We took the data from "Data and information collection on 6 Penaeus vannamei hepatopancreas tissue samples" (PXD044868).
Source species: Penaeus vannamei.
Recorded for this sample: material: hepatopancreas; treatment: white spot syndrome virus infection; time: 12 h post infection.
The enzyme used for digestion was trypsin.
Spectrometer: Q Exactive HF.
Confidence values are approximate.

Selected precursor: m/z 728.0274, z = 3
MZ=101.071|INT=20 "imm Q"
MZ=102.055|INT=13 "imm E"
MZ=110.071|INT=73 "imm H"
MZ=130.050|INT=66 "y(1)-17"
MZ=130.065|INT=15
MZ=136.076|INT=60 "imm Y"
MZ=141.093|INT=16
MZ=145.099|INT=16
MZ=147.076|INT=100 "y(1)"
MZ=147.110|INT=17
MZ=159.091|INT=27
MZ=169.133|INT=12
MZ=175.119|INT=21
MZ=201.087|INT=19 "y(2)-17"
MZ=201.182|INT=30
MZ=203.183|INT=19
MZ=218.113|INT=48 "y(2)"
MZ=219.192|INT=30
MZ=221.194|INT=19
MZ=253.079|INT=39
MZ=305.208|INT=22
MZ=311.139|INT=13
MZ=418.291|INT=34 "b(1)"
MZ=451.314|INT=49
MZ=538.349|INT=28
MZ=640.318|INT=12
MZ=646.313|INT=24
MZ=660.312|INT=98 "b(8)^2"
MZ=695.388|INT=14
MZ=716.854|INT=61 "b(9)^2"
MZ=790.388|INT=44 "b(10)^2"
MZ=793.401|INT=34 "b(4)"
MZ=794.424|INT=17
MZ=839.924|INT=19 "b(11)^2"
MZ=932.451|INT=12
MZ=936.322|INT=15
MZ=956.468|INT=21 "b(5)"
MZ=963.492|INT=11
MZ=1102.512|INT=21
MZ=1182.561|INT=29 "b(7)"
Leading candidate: [+304.2054]-LMEDYPEHLFVASQAQ (very high, 99%)
Formula: C91[13C]7H148N23[15N]O30S
Cleavages seen: 10 of 15
Cleavage: one end was not made by the enzyme
Stretches of unproven order: M2-D4, P6-E7, A12-Q14